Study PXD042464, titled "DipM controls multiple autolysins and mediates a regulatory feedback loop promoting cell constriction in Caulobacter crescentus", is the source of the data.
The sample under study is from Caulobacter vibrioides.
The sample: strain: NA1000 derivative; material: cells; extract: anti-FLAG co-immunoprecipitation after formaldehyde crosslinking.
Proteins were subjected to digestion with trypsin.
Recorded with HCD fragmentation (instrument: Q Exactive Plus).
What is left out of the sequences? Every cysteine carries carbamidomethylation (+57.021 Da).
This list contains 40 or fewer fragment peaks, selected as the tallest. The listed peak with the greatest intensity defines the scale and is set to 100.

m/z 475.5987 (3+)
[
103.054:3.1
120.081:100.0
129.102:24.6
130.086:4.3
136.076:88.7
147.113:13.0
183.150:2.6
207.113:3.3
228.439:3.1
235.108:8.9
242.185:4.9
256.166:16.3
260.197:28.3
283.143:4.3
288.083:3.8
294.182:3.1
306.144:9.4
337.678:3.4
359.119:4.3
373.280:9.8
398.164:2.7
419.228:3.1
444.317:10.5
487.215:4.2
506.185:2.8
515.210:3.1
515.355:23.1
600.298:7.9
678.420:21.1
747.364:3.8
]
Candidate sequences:
1. LKDGDAFYAALLK | secure
PTMs: none; Mass error: +2.2 ppm; Intensity explained: 92%; Protein: DUF885 domain-containing protein (CCNA_03148, A0A0H3CAV8); Organism: Caulobacter vibrioides; Order not fixed by the main ion series: L1-K2, D3-A6
Identified fragments: immonium F 120.081, immonium Y 136.076, y2 260.197, y1-H2O 129.102, y5 515.355, y6 678.420, internal AAL 256.166, y1 147.113, y4 444.317, y3 373.280, internal YAA 306.144, internal YA 235.108, b6 600.298, b2 242.185, internal DGDA 359.119, y1-NH3 130.086, b7 747.364, internal DGD 288.083, internal YA-CO 207.113, internal YAAL 419.228